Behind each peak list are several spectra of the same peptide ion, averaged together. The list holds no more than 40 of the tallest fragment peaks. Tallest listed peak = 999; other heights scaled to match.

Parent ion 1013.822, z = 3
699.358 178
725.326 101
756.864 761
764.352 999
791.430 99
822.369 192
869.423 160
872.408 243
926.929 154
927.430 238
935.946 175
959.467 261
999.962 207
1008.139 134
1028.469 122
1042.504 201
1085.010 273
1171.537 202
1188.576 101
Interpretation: GLVVGLN[+0.9840]HHSGDPIDPQMEGIFDNYSVK
Reliability: fairly confident, 90%
Other candidates: -
Elemental formula: C134H203N35O44S | Theoretical neutral mass: 3038.4444 Da | Share of listed intensity explained: 72% | Cleavages seen: 9 of 27 | Order not shown by the fragments: G1-H8, H9-D12, P13-I14, P16-Q17, G20-I21, D23-K28
What each peak is: 699.36 [b14++]; 725.33 [y6]; 756.86 [b15++]; 764.35 [y13++]; 791.43 [b8]; 869.42 [b17++]; 872.41 [y7]; 926.93 [y16++]; 927.43 [y16++ 13C]; 1008.14 [parent-NH3+++]; 1042.50 [y9]; 1171.54 [y10]

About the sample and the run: Sample species: Zea mays. Precursor fragmentation: CID.